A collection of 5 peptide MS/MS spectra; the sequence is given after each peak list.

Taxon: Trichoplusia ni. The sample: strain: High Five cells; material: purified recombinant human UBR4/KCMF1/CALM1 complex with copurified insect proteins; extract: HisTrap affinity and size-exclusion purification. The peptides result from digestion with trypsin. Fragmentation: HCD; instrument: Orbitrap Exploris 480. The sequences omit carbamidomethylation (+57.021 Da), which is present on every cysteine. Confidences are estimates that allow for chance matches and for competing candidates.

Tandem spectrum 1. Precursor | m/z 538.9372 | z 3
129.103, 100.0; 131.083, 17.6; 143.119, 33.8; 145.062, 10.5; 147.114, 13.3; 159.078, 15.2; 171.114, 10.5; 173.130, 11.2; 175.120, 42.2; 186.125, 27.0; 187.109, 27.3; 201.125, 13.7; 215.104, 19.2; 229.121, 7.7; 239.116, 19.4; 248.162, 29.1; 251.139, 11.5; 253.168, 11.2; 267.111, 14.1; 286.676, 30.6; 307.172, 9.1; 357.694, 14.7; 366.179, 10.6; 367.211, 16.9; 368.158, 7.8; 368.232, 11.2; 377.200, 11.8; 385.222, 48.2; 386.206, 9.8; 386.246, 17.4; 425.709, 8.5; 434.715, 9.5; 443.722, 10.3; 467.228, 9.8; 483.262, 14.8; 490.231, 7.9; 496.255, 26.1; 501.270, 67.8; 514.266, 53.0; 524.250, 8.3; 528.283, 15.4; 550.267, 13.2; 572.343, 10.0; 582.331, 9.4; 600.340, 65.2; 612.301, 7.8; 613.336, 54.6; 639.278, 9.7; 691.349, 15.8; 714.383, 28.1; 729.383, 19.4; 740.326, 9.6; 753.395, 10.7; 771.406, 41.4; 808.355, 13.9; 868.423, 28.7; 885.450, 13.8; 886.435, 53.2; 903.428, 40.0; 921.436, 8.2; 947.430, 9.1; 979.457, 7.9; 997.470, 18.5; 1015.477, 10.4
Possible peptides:
1) TGKVDVEN[Deamidated]GTVEHTK [0.99]
Species: Trichoplusia ni
Peak identities:
129.103, 100.0 = y1-H2O; 131.083, 17.6 = a2; 143.119, 33.8 = n/a; 145.062, 10.5 = n/a; 147.114, 13.3 = y1; 159.078, 15.2 = b2; 171.114, 10.5 = n/a; 173.130, 11.2 = int TV-CO; 175.120, 42.2 = n/a; 186.125, 27.0 = int GK; 187.109, 27.3 = int VD-CO; 201.125, 13.7 = int TV; 215.104, 19.2 = int VD; 229.121, 7.7 = int VE; 239.116, 19.4 = int HT; 248.162, 29.1 = y2; 251.139, 11.5 = b5^2; 253.168, 11.2 = n/a; 267.111, 14.1 = int EH; 286.676, 30.6 = n/a; 307.172, 9.1 = y5^2; 357.694, 14.7 = y6^2; 366.179, 10.6 = int VEH; 367.211, 16.9 = y3-H2O; 368.158, 7.8 = int EHT; 368.232, 11.2 = b4-H2O; 377.200, 11.8 = y7-H2O^2; 385.222, 48.2 = y3; 386.206, 9.8 = y7^2; 386.246, 17.4 = b4; 425.709, 8.5 = n/a; 434.715, 9.5 = y8-H2O^2; 443.722, 10.3 = y8^2; 467.228, 9.8 = int TVEH; 483.262, 14.8 = b5-H2O; 490.231, 7.9 = n/a; 496.255, 26.1 = y4-H2O; 501.270, 67.8 = b5; 514.266, 53.0 = y4; 524.250, 8.3 = n/a; 528.283, 15.4 = n/a; 550.267, 13.2 = n/a; 572.343, 10.0 = a6; 582.331, 9.4 = b6-H2O; 600.340, 65.2 = b6; 612.301, 7.8 = n/a; 613.336, 54.6 = y5; 639.278, 9.7 = n/a; 691.349, 15.8 = n/a; 714.383, 28.1 = y6; 729.383, 19.4 = b7; 740.326, 9.6 = n/a; 753.395, 10.7 = y7-H2O; 771.406, 41.4 = y7; 808.355, 13.9 = n/a; 868.423, 28.7 = y8-H2O; 885.450, 13.8 = n/a; 886.435, 53.2 = y8; 903.428, 40.0 = n/a; 921.436, 8.2 = n/a; 947.430, 9.1 = n/a; 979.457, 7.9 = n/a; 997.470, 18.5 = y9-H2O; 1015.477, 10.4 = y9

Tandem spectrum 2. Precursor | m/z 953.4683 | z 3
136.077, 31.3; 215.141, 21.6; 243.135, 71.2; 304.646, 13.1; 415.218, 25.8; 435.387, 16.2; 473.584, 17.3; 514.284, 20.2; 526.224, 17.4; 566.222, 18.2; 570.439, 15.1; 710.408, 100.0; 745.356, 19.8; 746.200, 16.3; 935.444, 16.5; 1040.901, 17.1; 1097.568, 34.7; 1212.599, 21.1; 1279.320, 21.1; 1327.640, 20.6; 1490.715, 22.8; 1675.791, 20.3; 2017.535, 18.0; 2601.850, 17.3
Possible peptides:
1) IEINQEQNTISVYNN[Deamidated]GCGIPVVMHK [0.90]
Species: Trichoplusia ni
Peak identities:
136.077, 31.3 = Imm-Y; 215.141, 21.6 = a2; 243.135, 71.2 = b2; 304.646, 13.1 = n/a; 415.218, 25.8 = y3; 435.387, 16.2 = n/a; 473.584, 17.3 = n/a; 514.284, 20.2 = y4; 526.224, 17.4 = n/a; 566.222, 18.2 = n/a; 570.439, 15.1 = n/a; 710.408, 100.0 = y6; 745.356, 19.8 = y13^2; 746.200, 16.3 = n/a; 935.444, 16.5 = n/a; 1040.901, 17.1 = n/a; 1097.568, 34.7 = y10; 1212.599, 21.1 = y11; 1279.320, 21.1 = n/a; 1327.640, 20.6 = n/a; 1490.715, 22.8 = n/a; 1675.791, 20.3 = y15; 2017.535, 18.0 = n/a; 2601.850, 17.3 = n/a

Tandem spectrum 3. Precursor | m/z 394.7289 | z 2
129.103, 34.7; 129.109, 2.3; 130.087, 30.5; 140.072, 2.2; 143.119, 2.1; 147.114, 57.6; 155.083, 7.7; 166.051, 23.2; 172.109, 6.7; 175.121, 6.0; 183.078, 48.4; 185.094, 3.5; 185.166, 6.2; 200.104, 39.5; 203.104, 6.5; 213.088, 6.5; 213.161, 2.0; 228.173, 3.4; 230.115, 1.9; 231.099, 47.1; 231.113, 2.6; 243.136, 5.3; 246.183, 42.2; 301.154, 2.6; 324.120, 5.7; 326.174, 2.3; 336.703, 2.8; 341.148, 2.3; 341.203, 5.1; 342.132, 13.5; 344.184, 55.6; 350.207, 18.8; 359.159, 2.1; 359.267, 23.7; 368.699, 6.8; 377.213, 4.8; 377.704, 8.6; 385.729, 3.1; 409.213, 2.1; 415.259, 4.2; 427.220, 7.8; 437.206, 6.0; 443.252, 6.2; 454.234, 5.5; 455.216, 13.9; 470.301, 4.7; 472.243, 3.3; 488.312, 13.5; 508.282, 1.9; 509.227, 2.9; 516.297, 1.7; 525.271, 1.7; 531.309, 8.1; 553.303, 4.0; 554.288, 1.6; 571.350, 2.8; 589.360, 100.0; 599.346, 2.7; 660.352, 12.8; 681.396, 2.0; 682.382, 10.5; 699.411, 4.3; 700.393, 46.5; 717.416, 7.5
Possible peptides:
1) AQTELVK [0.99]
Species: Trichoplusia ni
Peak identities:
129.103, 34.7 = y1-H2O; 129.109, 2.3 = n/a; 130.087, 30.5 = y1-NH3; 140.072, 2.2 = n/a; 143.119, 2.1 = n/a; 147.114, 57.6 = y1; 155.083, 7.7 = n/a; 166.051, 23.2 = n/a; 172.109, 6.7 = a2; 175.121, 6.0 = n/a; 183.078, 48.4 = b2-NH3; 185.094, 3.5 = n/a; 185.166, 6.2 = int LV-CO; 200.104, 39.5 = b2; 203.104, 6.5 = int TE-CO; 213.088, 6.5 = int TE-H2O; 213.161, 2.0 = int LV; 228.173, 3.4 = y2-H2O; 230.115, 1.9 = int QT; 231.099, 47.1 = int TE; 231.113, 2.6 = n/a; 243.136, 5.3 = int EL; 246.183, 42.2 = y2; 301.154, 2.6 = b3; 324.120, 5.7 = n/a; 326.174, 2.3 = int TEL-H2O; 336.703, 2.8 = n/a; 341.148, 2.3 = int QTE-H2O; 341.203, 5.1 = n/a; 342.132, 13.5 = n/a; 344.184, 55.6 = int TEL; 350.207, 18.8 = y6-H2O^2; 359.159, 2.1 = int QTE; 359.267, 23.7 = y3; 368.699, 6.8 = n/a; 377.213, 4.8 = n/a; 377.704, 8.6 = n/a; 385.729, 3.1 = p-H2O^2; 409.213, 2.1 = n/a; 415.259, 4.2 = n/a; 427.220, 7.8 = n/a; 437.206, 6.0 = n/a; 443.252, 6.2 = int TELV; 454.234, 5.5 = n/a; 455.216, 13.9 = n/a; 470.301, 4.7 = y4-H2O; 472.243, 3.3 = int QTEL; 488.312, 13.5 = y4; 508.282, 1.9 = n/a; 509.227, 2.9 = n/a; 516.297, 1.7 = n/a; 525.271, 1.7 = b5-H2O; 531.309, 8.1 = n/a; 553.303, 4.0 = n/a; 554.288, 1.6 = n/a; 571.350, 2.8 = y5-H2O; 589.360, 100.0 = y5; 599.346, 2.7 = n/a; 660.352, 12.8 = n/a; 681.396, 2.0 = n/a; 682.382, 10.5 = n/a; 699.411, 4.3 = y6-H2O; 700.393, 46.5 = y6-NH3; 717.416, 7.5 = y6

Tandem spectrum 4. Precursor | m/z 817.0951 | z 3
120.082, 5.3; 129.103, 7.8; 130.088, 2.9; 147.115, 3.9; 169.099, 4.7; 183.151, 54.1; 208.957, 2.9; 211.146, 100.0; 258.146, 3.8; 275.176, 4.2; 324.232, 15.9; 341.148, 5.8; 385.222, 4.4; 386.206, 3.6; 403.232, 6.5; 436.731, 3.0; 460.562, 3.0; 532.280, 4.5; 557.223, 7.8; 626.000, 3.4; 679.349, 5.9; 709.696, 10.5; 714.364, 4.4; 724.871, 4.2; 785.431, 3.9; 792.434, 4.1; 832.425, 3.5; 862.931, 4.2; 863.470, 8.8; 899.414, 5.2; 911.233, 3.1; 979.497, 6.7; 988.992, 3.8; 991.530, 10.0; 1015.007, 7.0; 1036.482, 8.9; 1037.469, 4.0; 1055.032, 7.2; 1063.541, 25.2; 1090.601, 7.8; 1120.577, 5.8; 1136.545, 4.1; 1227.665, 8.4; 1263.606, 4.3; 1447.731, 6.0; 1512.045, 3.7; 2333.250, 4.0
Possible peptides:
1) PLLPAGDTDTLQHVQALFEQQK [0.99]
Peak identities:
120.082, 5.3 = Imm-F; 129.103, 7.8 = y1-H2O; 130.088, 2.9 = y1-NH3; 147.115, 3.9 = y1; 169.099, 4.7 = int PA; 183.151, 54.1 = a2; 208.957, 2.9 = n/a; 211.146, 100.0 = b2; 258.146, 3.8 = y2-NH3; 275.176, 4.2 = y2; 324.232, 15.9 = b3; 341.148, 5.8 = int PAGD; 385.222, 4.4 = y3-H2O; 386.206, 3.6 = y3-NH3; 403.232, 6.5 = y3; 436.731, 3.0 = n/a; 460.562, 3.0 = n/a; 532.280, 4.5 = y4; 557.223, 7.8 = int PAGDTD; 626.000, 3.4 = n/a; 679.349, 5.9 = y5; 709.696, 10.5 = n/a; 714.364, 4.4 = n/a; 724.871, 4.2 = n/a; 785.431, 3.9 = y13^2; 792.434, 4.1 = y6; 832.425, 3.5 = n/a; 862.931, 4.2 = n/a; 863.470, 8.8 = y7; 899.414, 5.2 = n/a; 911.233, 3.1 = n/a; 979.497, 6.7 = y17^2; 988.992, 3.8 = n/a; 991.530, 10.0 = y8; 1015.007, 7.0 = y18^2; 1036.482, 8.9 = n/a; 1037.469, 4.0 = n/a; 1055.032, 7.2 = y19-NH3^2; 1063.541, 25.2 = y19^2; 1090.601, 7.8 = y9; 1120.577, 5.8 = n/a; 1136.545, 4.1 = n/a; 1227.665, 8.4 = y10; 1263.606, 4.3 = n/a; 1447.731, 6.0 = n/a; 1512.045, 3.7 = n/a; 2333.250, 4.0 = n/a

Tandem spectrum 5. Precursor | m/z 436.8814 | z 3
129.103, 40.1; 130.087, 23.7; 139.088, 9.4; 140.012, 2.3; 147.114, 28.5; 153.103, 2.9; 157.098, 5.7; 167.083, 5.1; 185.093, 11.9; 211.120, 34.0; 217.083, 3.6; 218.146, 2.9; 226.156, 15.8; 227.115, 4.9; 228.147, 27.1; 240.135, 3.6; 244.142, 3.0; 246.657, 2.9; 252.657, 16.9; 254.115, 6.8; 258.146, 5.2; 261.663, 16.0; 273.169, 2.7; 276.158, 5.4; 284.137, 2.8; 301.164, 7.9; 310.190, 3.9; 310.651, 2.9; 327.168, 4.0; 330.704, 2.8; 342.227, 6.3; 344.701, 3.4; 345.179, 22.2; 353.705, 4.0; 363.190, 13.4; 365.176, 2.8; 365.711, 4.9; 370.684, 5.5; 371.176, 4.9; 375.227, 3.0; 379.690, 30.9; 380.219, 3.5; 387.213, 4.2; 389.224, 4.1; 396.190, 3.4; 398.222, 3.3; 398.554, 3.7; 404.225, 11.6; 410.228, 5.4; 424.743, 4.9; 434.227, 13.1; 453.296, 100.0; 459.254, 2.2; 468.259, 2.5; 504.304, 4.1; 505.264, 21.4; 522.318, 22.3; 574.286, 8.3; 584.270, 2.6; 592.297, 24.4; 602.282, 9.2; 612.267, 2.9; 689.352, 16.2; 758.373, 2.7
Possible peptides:
1) ARPKS[Phospho]PSAASEK [0.98]
Species: Trichoplusia ni
Peak identities:
129.103, 40.1 = y1-H2O; 130.087, 23.7 = y1-NH3; 139.088, 9.4 = n/a; 140.012, 2.3 = n/a; 147.114, 28.5 = y1; 153.103, 2.9 = n/a; 157.098, 5.7 = int PS-CO; 167.083, 5.1 = int PS-H2O; 185.093, 11.9 = int PS; 211.120, 34.0 = b2-NH3; 217.083, 3.6 = int SE; 218.146, 2.9 = b4-H2O^2; 226.156, 15.8 = int PK; 227.115, 4.9 = n/a; 228.147, 27.1 = b2; 240.135, 3.6 = n/a; 244.142, 3.0 = n/a; 246.657, 2.9 = n/a; 252.657, 16.9 = n/a; 254.115, 6.8 = n/a; 258.146, 5.2 = y2-H2O; 261.663, 16.0 = b5-H3PO4^2; 273.169, 2.7 = n/a; 276.158, 5.4 = y2; 284.137, 2.8 = n/a; 301.164, 7.9 = n/a; 310.190, 3.9 = b6-H3PO4^2; 310.651, 2.9 = b5^2; 327.168, 4.0 = int PSAA; 330.704, 2.8 = n/a; 342.227, 6.3 = n/a; 344.701, 3.4 = n/a; 345.179, 22.2 = y7^2; 353.705, 4.0 = b7-H3PO4^2; 363.190, 13.4 = y3; 365.176, 2.8 = n/a; 365.711, 4.9 = n/a; 370.684, 5.5 = n/a; 371.176, 4.9 = n/a; 375.227, 3.0 = n/a; 379.690, 30.9 = y8-H3PO4^2; 380.219, 3.5 = n/a; 387.213, 4.2 = n/a; 389.224, 4.1 = b8-H3PO4^2; 396.190, 3.4 = n/a; 398.222, 3.3 = n/a; 398.554, 3.7 = n/a; 404.225, 11.6 = p-H3PO4^3; 410.228, 5.4 = n/a; 424.743, 4.9 = b9-H3PO4^2; 434.227, 13.1 = y4; 453.296, 100.0 = b4; 459.254, 2.2 = n/a; 468.259, 2.5 = b10-H3PO4^2; 504.304, 4.1 = n/a; 505.264, 21.4 = y5; 522.318, 22.3 = b5-H3PO4; 574.286, 8.3 = y6-H2O; 584.270, 2.6 = n/a; 592.297, 24.4 = y6; 602.282, 9.2 = b5-H2O; 612.267, 2.9 = n/a; 689.352, 16.2 = y7; 758.373, 2.7 = y8-H3PO4